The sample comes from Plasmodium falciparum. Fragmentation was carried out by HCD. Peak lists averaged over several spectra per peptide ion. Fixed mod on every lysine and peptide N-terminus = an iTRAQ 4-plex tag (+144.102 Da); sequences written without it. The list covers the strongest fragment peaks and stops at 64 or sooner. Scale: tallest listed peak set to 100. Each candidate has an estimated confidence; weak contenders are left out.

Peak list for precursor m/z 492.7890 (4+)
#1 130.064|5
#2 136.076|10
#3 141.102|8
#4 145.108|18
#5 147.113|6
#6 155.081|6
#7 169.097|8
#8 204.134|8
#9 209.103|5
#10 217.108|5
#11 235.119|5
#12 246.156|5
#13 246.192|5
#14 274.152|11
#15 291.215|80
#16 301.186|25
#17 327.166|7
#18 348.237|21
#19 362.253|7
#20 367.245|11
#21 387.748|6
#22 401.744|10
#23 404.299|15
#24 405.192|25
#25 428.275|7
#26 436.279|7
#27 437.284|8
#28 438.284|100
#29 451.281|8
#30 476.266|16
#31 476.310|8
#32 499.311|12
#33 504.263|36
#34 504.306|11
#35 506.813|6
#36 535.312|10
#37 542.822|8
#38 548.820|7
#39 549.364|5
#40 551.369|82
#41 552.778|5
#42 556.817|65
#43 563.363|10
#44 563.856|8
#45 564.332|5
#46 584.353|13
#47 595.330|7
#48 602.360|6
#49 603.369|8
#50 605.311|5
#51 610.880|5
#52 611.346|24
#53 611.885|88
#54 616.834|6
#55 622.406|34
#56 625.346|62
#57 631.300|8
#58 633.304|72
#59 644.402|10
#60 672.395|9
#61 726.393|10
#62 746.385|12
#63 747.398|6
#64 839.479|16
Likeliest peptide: EMVELPLRHPALFK (high)
Modifications: only the fixed ones
Theoretical neutral mass: 1967.1270 Da
Explained intensity: 70%
Ions assigned: PA-CO internal = 141.10, cleaved tag = 145.11, PA internal = 169.10, HP internal = 235.12, a1 = 246.16, b1 = 274.15, y1 = 291.22, PLR internal = 367.25, b2 = 405.19, y2 = 438.28, a3 = 476.27, b3 = 504.26, PLRH internal = 504.31, y7(2+) = 506.81, y3 = 551.37, b8(2+) = 556.82, y9-NH3(2+) = 603.37, a4 = 605.31, y9(2+) = 611.89, b9-NH3(2+) = 616.83, y4 = 622.41, b9(2+) = 625.35, b4 = 633.30, PLRHPA internal = 672.40, b5 = 746.39, b5 isotope = 747.40